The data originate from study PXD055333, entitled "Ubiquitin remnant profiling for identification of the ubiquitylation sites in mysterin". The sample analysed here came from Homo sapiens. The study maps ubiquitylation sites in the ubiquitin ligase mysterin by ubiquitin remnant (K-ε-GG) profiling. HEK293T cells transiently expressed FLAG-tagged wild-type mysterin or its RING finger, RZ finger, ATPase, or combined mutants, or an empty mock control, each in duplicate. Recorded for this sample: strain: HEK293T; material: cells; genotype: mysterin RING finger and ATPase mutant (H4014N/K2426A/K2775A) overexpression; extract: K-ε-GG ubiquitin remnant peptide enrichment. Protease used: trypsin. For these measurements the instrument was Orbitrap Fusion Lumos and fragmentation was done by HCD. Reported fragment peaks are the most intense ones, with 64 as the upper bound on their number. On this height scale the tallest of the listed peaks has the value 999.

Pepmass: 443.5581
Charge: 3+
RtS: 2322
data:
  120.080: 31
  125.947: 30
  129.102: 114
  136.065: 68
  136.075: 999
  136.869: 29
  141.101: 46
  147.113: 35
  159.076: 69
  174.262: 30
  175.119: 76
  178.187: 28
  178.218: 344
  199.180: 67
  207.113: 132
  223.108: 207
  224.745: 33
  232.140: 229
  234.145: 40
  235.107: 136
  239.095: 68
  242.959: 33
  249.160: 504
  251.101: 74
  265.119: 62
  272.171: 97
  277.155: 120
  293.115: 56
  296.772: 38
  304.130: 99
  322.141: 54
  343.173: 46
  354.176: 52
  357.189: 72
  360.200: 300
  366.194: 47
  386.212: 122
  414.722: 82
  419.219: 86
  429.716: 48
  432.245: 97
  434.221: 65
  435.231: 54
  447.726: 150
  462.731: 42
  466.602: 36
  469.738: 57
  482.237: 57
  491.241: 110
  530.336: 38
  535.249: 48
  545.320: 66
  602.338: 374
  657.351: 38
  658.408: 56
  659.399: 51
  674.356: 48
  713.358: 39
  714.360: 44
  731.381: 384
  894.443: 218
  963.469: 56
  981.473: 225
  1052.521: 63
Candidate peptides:
#1 LYASYEK[GG]QGR | 99%
Mods: a diglycine remnant of ubiquitin on K7 | Elemental formula: C58H89N17O19 | Precursor mass error: +0.3 ppm | Explained intensity: 69% | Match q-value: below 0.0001 | Protein: Ribonucleoside-diphosphate reductase large subunit (RRM1, P23921) | Neutral mass: 1327.652 Da | Residues the ladder does not order: L1-Y2
What each peak is:
m/z 136.075: imm Y
m/z 159.076: int. AS
m/z 175.119: y1
m/z 207.113: int. YA-CO
m/z 223.108: int. SY-CO
m/z 232.140: y2
m/z 235.107: int. YA
m/z 249.160: a2
m/z 251.101: int. SY
m/z 265.119: int. YE-CO
m/z 277.155: b2
m/z 293.115: int. YE
m/z 304.130: int. YAS-H2O
m/z 322.141: int. YAS
m/z 343.173: y3-NH3
m/z 357.189: y5-H2O++
m/z 360.200: y3
m/z 366.194: y5++
m/z 447.726: y6++
m/z 482.237: y7-H2O++
m/z 491.241: y7++
m/z 535.249: int. YEK[GG]
m/z 602.338: y4
m/z 714.360: y5-NH3
m/z 731.381: y5
m/z 894.443: y6
m/z 963.469: y7-H2O
m/z 981.473: y7
m/z 1052.521: y8